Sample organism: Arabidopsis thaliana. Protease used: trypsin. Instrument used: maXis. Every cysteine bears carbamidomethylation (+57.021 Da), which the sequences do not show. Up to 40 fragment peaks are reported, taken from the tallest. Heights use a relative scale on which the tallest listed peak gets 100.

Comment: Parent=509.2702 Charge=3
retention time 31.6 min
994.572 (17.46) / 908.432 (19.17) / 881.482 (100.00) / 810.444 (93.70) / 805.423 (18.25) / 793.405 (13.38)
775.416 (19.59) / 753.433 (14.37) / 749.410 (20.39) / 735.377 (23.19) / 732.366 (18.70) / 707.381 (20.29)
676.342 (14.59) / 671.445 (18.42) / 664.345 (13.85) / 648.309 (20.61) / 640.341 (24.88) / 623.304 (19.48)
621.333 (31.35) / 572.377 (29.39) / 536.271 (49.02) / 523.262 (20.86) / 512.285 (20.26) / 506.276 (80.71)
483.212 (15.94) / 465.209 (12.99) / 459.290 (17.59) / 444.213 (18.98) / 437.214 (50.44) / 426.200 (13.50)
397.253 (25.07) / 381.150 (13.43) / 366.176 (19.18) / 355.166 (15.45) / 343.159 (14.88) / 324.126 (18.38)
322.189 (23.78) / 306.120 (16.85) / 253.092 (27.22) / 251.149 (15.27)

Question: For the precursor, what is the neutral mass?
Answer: A neutral mass of 1524.789 Da follows from (m/z − 1.00728) × 3.

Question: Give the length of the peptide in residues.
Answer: Number of residues: 15.

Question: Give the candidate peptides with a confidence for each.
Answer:
1. VGSSNSLAGLQDHLK | 99%

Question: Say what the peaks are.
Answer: y3 = 397.253, y4 = 512.285, y5 = 640.341, y6 = 753.433, y7 = 810.444, y8 = 881.482, y9 = 994.572, y5-17 = 623.304, y7-17 = 793.405, y13-18(2+) = 676.342, internal DHL = 366.176, internal QDH = 381.150

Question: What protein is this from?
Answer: Katanin p60 ATPase-containing subunit A1 (AAA1, Q9SEX2), residues 2 to 16.

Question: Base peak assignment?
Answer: The identity of the m/z 881.482 peak is y8: the last 8 residues (AGLQDHLK), charge 1+.